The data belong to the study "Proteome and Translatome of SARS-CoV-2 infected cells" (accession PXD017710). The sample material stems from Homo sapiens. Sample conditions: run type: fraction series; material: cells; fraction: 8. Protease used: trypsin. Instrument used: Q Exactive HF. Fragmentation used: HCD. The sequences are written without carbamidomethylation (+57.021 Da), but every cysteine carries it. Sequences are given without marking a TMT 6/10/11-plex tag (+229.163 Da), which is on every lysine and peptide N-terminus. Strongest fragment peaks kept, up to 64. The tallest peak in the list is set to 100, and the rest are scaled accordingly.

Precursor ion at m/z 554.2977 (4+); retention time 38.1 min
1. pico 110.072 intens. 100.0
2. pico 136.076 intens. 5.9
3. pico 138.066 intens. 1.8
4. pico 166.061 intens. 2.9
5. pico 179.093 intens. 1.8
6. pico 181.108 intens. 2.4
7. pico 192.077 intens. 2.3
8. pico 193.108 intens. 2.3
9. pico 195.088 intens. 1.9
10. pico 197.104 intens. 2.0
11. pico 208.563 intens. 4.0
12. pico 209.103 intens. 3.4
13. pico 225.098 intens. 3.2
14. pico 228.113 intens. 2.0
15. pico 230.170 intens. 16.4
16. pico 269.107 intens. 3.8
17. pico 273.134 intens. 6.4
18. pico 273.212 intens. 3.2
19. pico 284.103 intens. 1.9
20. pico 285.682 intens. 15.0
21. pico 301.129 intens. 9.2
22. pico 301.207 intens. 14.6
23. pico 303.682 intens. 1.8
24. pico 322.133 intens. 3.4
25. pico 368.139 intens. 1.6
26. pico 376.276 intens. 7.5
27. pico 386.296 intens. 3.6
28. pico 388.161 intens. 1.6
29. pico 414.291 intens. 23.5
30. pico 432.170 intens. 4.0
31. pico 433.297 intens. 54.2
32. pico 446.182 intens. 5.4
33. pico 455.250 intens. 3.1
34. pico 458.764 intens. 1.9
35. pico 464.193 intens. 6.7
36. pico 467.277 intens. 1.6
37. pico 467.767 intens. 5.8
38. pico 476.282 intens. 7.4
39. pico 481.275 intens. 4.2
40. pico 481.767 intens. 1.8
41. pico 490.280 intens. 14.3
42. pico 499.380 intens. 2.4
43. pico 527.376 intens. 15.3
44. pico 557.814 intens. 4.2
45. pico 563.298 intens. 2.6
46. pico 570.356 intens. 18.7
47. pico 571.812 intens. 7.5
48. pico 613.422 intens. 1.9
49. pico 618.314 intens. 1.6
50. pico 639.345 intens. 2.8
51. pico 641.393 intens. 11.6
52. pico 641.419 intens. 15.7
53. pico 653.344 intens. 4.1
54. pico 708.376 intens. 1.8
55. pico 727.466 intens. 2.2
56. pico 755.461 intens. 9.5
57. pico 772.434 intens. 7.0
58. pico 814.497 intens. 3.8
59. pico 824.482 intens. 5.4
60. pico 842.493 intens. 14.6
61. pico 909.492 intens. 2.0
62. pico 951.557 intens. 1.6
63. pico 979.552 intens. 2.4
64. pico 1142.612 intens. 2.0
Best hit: ALLNNSHYYHMAHGK
Est. probability: 99%
Other contenders: none close
Mass error: +2.1 ppm
Cleavages seen: 14 of 14
Species: Homo sapiens
Precursor neutral mass: 2213.162 Da
Fragment annotation: 110.07: immonium H; 136.08: immonium Y; 181.11: int(AH-CO); 195.09: int(HG); 197.10: int(SH-CO); 209.10: int(AH); 225.10: int(SH); 230.17: intact tag; 269.11: int(HM); 273.13: int(HY-CO); 273.21: a1; 285.68: y3++; 301.13: int(HY); 301.21: b1; 376.28: y1; 386.30: a2; 388.16: int(SHY); 414.29: b2; 432.17: int(YHM); 433.30: y2; 455.25: y6++; 464.19: int(HYY); 481.28: b7-H2O++; 481.77: b7-NH3++; 490.28: b7++; 499.38: a3; 527.38: b3; 563.30: b8-NH3++; 570.36: y3; 571.81: b8++; 613.42: a4; 618.31: y8++; 641.39: y4; 641.42: b4; 653.34: b9++; 727.47: a5; 755.46: b5; 772.43: y5; 814.50: a6; 824.48: b6-H2O; 842.49: b6; 909.49: y6; 951.56: a7; 979.55: b7; 1142.61: b8